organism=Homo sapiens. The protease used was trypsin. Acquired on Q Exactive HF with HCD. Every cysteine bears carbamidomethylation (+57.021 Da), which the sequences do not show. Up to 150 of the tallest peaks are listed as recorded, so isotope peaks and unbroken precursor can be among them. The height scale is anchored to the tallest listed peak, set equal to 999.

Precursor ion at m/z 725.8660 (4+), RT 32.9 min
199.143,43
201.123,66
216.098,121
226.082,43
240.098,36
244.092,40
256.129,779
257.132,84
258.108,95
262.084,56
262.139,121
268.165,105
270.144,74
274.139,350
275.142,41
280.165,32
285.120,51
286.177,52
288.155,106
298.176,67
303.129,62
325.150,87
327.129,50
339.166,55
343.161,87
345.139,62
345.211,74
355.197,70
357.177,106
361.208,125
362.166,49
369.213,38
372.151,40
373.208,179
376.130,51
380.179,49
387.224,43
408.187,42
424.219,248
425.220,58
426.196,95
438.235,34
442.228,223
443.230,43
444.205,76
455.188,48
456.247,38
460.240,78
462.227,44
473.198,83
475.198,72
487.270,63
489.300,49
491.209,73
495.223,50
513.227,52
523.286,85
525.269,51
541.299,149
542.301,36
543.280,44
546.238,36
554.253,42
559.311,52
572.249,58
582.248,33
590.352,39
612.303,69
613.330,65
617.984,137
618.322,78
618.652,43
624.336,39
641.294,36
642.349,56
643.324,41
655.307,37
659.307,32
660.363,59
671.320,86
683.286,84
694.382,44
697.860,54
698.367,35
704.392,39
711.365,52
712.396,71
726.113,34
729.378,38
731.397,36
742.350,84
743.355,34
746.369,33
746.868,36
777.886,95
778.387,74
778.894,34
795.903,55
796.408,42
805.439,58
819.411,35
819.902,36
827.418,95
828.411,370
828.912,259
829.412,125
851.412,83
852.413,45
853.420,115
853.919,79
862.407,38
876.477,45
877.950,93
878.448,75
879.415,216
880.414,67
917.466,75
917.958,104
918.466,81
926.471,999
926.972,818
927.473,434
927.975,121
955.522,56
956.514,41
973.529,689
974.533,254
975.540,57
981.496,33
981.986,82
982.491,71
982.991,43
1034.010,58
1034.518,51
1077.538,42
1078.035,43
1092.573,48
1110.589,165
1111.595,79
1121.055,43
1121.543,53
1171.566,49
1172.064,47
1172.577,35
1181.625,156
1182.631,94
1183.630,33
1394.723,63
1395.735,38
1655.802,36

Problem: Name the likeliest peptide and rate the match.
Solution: SSVVSVTSSSQPVTCNVAHPATNTKVDK
Probability correct: 0.99
Other candidates: nothing close

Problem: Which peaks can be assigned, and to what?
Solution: internal-VV at 199.143 | internal-VT at 201.123 | internal-SQ at 216.098 | b3-H2O at 256.129 | b3-H2O iso1 at 257.132 | internal-TC at 262.084 | y2 at 262.139 | internal-SVV-H2O at 268.165 | internal-PAT at 270.144 | b3 at 274.139 | b3 iso1 at 275.142 | internal-PVT-H2O at 280.165 | internal-SSQ-H2O at 285.120 | internal-SVV at 286.177 | internal-SVT at 288.155 | internal-PVT at 298.176 | internal-SSQ at 303.129 | a4 at 345.211 | b4-H2O at 355.197 | y3 at 361.208 | b4 at 373.208 | internal-TCN at 376.130 | internal-VSVT at 387.224 | b5-H2O at 442.228 | b5-H2O iso1 at 443.230 | b5 at 460.240 | internal-VTCN at 475.198 | y9++ at 487.270 | y4 at 489.300 | b6-H2O at 541.299 | b6-H2O iso1 at 542.301 | b6 at 559.311 | internal-PVTCN at 572.249 | y5 at 590.352 | internal-PATNTK at 613.330 | y17+++ at 617.984 | y17+++ iso1 at 618.322 | y17+++ iso2 at 618.652 | b7-H2O at 642.349 | b7 at 660.363 | internal-PVTCNV at 671.320 | y6 at 704.392 | b8-H2O at 729.378 | y14++ at 777.886 | y14++ iso1 at 778.387 | y14++ iso2 at 778.894 | y7 at 805.439 | y15-H2O++ at 819.411 | y15-NH3++ at 819.902 | y15++ at 828.411 | y15++ iso1 at 828.912 | y15++ iso2 at 829.412 | y8 at 876.477 | y16++ at 877.950 | y16++ iso1 at 878.448 | y17-H2O++ at 917.466 | y17-NH3++ at 917.958 | y17-NH3++ iso1 at 918.466 | y17++ at 926.471 | y17++ iso1 at 926.972 | y17++ iso2 at 927.473 | y17++ iso3 at 927.975 | y9-H2O at 955.522 | y9-NH3 at 956.514 | y9 at 973.529 | y9 iso1 at 974.533 | y9 iso2 at 975.540 | y18-H2O++ at 981.496 | y18-NH3++ at 981.986 | y18-NH3++ iso1 at 982.491 | y18-NH3++ iso2 at 982.991 | y19++ at 1034.010 | y19++ iso1 at 1034.518 | y20++ at 1077.538 | y20++ iso1 at 1078.035 | y10-H2O at 1092.573 | y10 at 1110.589 | y10 iso1 at 1111.595 | y21++ at 1121.055 | y22++ at 1171.566 | y22++ iso1 at 1172.064 | y11 at 1181.625 | y11 iso1 at 1182.631 | y11 iso2 at 1183.630 | y13 at 1394.723 | y13 iso1 at 1395.735 | y15 at 1655.802

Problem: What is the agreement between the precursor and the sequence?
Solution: Since the calculated m/z is 725.8659, the error works out to +0.1 ppm.

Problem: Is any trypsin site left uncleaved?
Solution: After K25; 1 in total.